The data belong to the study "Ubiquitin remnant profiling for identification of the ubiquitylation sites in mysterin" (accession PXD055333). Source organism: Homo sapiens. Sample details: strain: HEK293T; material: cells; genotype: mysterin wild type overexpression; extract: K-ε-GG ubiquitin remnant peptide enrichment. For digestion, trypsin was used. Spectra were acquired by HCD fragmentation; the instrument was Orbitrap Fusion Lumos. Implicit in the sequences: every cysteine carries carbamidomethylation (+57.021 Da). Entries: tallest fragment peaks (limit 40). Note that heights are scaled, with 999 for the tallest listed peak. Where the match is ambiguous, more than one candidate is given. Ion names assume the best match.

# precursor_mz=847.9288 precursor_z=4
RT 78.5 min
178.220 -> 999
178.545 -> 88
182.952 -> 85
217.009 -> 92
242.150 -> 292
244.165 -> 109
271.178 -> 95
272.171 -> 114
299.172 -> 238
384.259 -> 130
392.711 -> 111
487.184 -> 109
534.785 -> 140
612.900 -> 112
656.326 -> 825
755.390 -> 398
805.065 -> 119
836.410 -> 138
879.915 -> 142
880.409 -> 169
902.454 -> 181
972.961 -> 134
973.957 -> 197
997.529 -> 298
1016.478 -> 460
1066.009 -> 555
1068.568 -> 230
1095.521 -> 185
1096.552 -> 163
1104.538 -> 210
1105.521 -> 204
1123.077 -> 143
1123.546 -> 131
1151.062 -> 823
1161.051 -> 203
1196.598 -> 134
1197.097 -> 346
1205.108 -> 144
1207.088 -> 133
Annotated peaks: nothing assigned
Rank 1: no confident match
Measured neutral mass: 3387.686 Da